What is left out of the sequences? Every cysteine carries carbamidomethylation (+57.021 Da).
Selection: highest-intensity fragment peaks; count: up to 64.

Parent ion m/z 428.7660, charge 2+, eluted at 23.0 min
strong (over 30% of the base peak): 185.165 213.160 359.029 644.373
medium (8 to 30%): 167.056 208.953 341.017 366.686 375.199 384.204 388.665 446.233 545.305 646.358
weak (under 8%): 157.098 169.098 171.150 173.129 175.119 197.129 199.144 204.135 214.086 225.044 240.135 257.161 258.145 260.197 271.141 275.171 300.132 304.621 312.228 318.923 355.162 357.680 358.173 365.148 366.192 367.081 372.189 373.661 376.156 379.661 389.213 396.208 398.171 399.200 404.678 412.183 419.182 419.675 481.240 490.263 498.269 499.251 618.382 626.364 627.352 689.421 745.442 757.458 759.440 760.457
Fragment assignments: 157.098: int. VG, 171.150: int. VV-CO, 185.165: a2, 199.144: int. VV, 213.160: b2, 257.161: y2-H2O, 258.145: y2-NH3, 271.141: int. VGN, 275.171: y2, 300.132: int. GNQ, 312.228: b3, 372.189: y3-NH3, 389.213: y3, 399.200: int. VGNQ, 446.233: y4, 545.305: y5, 627.352: y6-NH3, 644.373: y6, 757.458: y7
Likeliest peptide: VIVVGNQK
Certainty: very high, 99%
PTMs: none | Precursor mass error: -0.4 ppm | Backbone bonds with an ion: 6 of 7 | Protein match: CobQ/CobB/MinD/ParA nucleotide binding domain-containing protein (aq_aa35, O66424) | Location: 3-10 | Organism: Aquifex aeolicus | Precursor neutral mass: 855.517 Da

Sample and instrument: Material from Aquifex aeolicus was analysed. Conditions of this sample: strain: VF5; material: cells; medium: SME mineral medium with thiosulfate under H2/CO2; time: late exponential phase; extract: total protein extract (5% SDS), S-Trap digestion. Digestion enzyme: trypsin. Note that the data were acquired on Q Exactive with HCD fragmentation.